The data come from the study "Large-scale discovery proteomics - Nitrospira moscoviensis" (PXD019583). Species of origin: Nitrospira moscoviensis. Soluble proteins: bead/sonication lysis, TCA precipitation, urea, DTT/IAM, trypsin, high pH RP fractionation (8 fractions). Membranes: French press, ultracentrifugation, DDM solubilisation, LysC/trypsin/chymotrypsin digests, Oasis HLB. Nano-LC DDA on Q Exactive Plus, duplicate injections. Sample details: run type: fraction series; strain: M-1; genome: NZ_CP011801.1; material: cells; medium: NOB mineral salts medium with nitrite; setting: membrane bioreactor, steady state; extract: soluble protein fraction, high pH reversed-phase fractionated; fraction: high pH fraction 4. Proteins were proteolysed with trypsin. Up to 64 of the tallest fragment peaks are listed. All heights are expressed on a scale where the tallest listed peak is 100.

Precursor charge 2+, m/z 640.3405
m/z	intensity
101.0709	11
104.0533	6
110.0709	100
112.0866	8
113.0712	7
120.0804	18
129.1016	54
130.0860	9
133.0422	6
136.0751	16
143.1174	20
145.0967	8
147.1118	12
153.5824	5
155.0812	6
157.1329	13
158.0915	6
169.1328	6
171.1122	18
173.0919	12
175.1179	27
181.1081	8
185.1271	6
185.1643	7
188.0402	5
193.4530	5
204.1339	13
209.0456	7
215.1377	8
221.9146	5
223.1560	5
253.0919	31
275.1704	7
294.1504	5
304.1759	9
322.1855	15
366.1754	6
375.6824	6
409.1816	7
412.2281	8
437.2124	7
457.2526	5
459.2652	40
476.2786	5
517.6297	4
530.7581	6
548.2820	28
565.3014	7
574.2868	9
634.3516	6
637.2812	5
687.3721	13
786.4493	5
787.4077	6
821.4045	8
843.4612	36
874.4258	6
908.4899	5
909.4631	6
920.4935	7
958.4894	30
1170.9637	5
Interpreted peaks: 110.0709 (Imm-H) | 112.0866 (Imm-R-NH3) | 143.1174 (internal IG-CO) | 157.1329 (a_2) | 158.0915 (y_1-NH3) | 171.1122 (internal IG) | 175.1179 (y_1) | 185.1271 (b_2) | 253.0919 (internal HD) | 304.1759 (b_3-H2O) | 322.1855 (b_3) | 366.1754 (internal LHD) | 409.1816 (internal HDGV) | 437.2124 (b_4) | 459.2652 (y_5) | 548.2820 (y_11++) | 574.2868 (y_6) | 687.3721 (y_7) | 786.4493 (y_8) | 821.4045 (b_8) | 843.4612 (y_9) | 958.4894 (y_10)
Interpretation: ALHDGVLDIGGGR, near certain
Molecular formula: C54H90N18O18
Error: -1.3 ppm
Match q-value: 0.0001
Protein match: histidine kinase (NITMOv2_3631, A0A0K2GGD8)
Position in protein: 364-376
Neutral mass: 1278.666 Da
Stretches of unproven order: A1-L2, I9-G12